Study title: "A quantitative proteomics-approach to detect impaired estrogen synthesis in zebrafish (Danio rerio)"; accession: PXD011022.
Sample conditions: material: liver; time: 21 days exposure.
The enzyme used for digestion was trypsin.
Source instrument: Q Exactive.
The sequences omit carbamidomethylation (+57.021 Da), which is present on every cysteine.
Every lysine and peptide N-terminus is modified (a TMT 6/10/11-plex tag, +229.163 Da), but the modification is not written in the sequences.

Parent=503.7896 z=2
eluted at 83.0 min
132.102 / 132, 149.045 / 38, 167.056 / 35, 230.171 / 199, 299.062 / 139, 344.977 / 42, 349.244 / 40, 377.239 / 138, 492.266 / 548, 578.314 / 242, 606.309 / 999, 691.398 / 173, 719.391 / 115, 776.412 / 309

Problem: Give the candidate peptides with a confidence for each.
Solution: FDNIGVL, secure

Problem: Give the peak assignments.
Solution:
- 132.102: y1
- 230.171: intact tag
- 349.244: a1
- 377.239: b1
- 492.266: b2
- 578.314: a3
- 606.309: b3
- 691.398: a4
- 719.391: b4
- 776.412: b5

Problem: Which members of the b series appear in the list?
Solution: b1, b2, b3, b4 and b5.

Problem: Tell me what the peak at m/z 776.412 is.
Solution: mz=776.412; ion=b5; description=the first 5 residues (FDNIG), charge 1+

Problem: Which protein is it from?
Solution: Calreticulin (calr3b, A0A0R4IL29), residues 309 to 315.

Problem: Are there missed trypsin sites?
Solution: None were missed.